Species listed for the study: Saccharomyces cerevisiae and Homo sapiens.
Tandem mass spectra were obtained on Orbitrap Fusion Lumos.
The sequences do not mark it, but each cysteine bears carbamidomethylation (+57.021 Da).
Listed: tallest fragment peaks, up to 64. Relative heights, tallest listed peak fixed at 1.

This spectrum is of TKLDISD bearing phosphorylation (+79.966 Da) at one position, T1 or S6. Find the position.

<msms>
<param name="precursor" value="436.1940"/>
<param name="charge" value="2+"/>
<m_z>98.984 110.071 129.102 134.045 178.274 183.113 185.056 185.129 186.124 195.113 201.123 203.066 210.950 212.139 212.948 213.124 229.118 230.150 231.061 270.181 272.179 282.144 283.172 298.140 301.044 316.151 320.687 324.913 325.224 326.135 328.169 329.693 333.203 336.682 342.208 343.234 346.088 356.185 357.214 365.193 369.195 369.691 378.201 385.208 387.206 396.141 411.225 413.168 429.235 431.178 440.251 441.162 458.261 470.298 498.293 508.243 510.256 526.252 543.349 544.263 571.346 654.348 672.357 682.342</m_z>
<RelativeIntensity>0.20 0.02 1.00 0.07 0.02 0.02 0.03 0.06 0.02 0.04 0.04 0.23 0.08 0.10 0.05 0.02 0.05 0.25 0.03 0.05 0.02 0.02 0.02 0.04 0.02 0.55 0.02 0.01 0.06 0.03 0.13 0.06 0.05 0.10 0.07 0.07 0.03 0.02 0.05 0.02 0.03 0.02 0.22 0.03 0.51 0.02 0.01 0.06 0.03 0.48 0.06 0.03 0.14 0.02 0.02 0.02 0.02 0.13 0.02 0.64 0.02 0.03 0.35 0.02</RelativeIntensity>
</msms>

S6 carries the modification: TKLDIS(ph)D. Agreement with b2 at 230.150, b3 at 343.234 and b4 at 458.261 is found for S6 but not for T1.

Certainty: confident
Ions assigned: 134.045 y1 | 201.123 internal-LD-CO | 203.066 y2-H3PO4 | 212.139 b2-H2O | 213.124 b2-NH3 | 229.118 internal-LD | 230.150 b2 | 301.044 y2 | 316.151 y3-H3PO4 | 320.687 b6-H3PO4 2+ | 325.224 b3-H2O | 336.682 y6-H3PO4 2+ | 342.208 internal-LDI | 343.234 b3 | 357.214 internal-KLD | 387.206 precursor-H3PO4 2+ | 431.178 y4-H3PO4 | 440.251 b4-H2O | 458.261 b4 | 470.298 internal-KLDI | 543.349 a5 | 544.263 y5-H3PO4 | 571.346 b5 | 672.357 y6-H3PO4